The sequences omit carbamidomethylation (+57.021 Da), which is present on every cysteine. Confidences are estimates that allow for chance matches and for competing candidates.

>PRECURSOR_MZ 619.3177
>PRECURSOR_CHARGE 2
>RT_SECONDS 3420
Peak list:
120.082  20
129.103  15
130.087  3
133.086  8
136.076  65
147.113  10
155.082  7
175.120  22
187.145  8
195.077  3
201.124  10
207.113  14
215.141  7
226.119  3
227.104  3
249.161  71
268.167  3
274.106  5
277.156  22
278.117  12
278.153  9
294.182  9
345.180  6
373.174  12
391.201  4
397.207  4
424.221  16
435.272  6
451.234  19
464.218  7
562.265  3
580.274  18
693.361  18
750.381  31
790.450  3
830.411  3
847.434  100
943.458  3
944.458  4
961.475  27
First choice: LYNPGLEFER
Match probability: 99%
Formula: C57H84N14O17
Precursor error: +5.6 ppm
Bonds covered: 7 of 9
Stretches of unproven order: L1-Y2, F8-E9
Ion assignments:
175.120	y1
451.234	y3
580.274	y4
693.361	y5
750.381	y6
847.434	y7
424.221	y7²⁺
961.475	y8
277.156	b2
391.201	b3
562.265	y4-H2O
830.411	y7-NH3
944.458	y8-NH3
249.161	a2
155.082	internal PG
268.167	internal PGL
278.117	internal YN
397.207	internal PGLE
120.082	immonium F
136.076	immonium Y

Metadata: Material from Homo sapiens was analysed. The method of fragmentation was HCD.